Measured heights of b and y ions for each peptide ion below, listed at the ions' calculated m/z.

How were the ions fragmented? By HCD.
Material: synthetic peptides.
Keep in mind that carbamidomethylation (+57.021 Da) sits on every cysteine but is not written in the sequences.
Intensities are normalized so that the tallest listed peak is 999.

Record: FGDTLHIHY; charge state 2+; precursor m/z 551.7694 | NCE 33
182.081   169 y1 / 205.097   430 b2 / 285.145   57 y4^2 / 319.140   999 y2 / 320.124   330 b3
341.687   41 y5^2 / 392.211   133 y6^2 / 421.172   128 b4 / 432.224   279 y3 / 449.725   201 y7^2
461.233   192 b8^2 / 478.235   447 y8^2 / 534.256   76 b5 / 569.283   549 y4 / 671.315   215 b6
682.367   247 y5 / 783.415   257 y6 / 784.399   226 b7 / 898.442   272 y7 / 921.458   74 b8
955.463   569 y8

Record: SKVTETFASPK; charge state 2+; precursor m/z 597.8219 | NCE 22
147.113   85 y1 / 216.134   830 b2 / 244.166   208 y2 / 315.203   435 b3 / 331.198   142 y3
416.250   60 b4 / 545.293   67 b5 / 549.303   35 y5 / 554.306   83 y10^2 / 650.351   146 y6
779.393   122 y7 / 864.446   75 b8 / 880.441   799 y8 / 951.478   179 b9 / 979.509   999 y9

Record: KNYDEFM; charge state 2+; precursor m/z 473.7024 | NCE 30
150.058   999 y1 / 243.145   51 b2 / 261.121   4 b4^2 / 297.127   218 y2 / 325.643   10 b5^2
406.208   59 b3 / 426.169   2 y3 / 521.235   140 b4 / 650.278   407 b5 / 797.346   224 b6